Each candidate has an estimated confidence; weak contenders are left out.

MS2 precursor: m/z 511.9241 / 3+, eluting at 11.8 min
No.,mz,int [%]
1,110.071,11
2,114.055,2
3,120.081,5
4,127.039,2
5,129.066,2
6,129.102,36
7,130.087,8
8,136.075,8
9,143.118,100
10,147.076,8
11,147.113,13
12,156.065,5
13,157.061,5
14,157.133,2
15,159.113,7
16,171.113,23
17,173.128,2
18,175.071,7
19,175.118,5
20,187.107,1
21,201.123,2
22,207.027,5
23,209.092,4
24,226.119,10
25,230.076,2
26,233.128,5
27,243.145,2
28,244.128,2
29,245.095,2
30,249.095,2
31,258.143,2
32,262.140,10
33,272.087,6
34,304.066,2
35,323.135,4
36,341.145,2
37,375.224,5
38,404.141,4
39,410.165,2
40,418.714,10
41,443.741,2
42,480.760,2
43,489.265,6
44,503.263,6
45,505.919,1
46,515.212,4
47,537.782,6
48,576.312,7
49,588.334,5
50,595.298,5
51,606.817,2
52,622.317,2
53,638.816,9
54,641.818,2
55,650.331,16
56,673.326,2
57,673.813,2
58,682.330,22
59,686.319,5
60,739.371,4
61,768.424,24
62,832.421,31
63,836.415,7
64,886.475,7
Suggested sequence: GLSSDNKPM(+15.99)VNLDK
How sure: 99%
Elemental formula: C63H108N18O24S; Calculated monoisotopic mass: 1532.7505 Da; Mass error: +0.0 ppm; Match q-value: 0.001; Species: Homo sapiens
Assignments: 147.113 y1 | 262.140 y2 | 375.224 y3 | 489.265 y4 | 588.334 y5 | 832.421 y7 | 480.760 y8++ | 537.782 y9++ | 595.298 y10++ | 638.816 y11++ | 682.330 y12++ | 171.113 b2 | 258.143 b3 | 129.102 y1-H2O | 130.087 y1-NH3 | 244.128 y2-H2O | 768.424 y7-CH4SO | 606.817 y11-CH4SO++ | 650.331 y12-CH4SO++ | 673.326 y12-H2O++ | 673.813 y12-NH3++ | 143.118 a2 | 505.919 precursor-H2O+++ | 147.076 internal-SS-CO | 157.061 internal-SS-H2O | 173.128 internal-LS-CO | 175.071 internal-SS | 201.123 internal-LS | 230.076 internal-DN | 243.145 internal-NK | 245.095 internal-PM(+15.99) | 404.141 internal-SSDN | 686.319 internal-PM(+15.99)VNLD

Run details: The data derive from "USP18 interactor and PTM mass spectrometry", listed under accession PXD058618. The sample was prepared from Homo sapiens. Recorded for this sample: strain: HEK293T; material: cells (immunoprecipitate gel band); extract: anti-FLAG immunoprecipitation. Proteolysis was carried out with trypsin. Mass spectrometer Q Exactive HF, fragmentation HCD.